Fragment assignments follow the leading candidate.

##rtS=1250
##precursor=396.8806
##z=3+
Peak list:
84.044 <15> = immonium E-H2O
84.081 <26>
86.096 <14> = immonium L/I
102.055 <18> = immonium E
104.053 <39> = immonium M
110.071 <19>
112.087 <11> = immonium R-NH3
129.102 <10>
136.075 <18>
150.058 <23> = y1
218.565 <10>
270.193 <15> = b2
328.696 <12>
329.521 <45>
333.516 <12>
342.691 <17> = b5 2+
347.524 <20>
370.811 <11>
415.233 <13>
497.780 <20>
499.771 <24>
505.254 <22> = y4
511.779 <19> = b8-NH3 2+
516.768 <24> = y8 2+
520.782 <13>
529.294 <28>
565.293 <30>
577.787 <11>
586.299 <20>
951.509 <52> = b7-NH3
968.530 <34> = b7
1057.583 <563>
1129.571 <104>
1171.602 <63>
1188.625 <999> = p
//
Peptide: RIREEQRAM
Certainty: 0.90
Elemental formula: C47H85N19O15S
Monoisotopic mass: 1187.6193 Da
Matched intensity: 55%
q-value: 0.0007
Neutral mass: 1187.620 Da
Order not fixed by the main ion series: R3-E5, Q6-R7

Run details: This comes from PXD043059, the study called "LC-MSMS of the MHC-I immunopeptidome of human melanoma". Species: Homo sapiens. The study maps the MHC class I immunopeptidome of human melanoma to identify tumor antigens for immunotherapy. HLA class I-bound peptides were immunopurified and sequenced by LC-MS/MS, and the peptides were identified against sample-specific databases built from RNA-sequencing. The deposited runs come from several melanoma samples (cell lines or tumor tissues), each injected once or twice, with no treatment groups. Sample details: extract: MHC class I immunoprecipitated peptides. No digest: the peptides were measured without adding a protease. Instrument = orbitrap.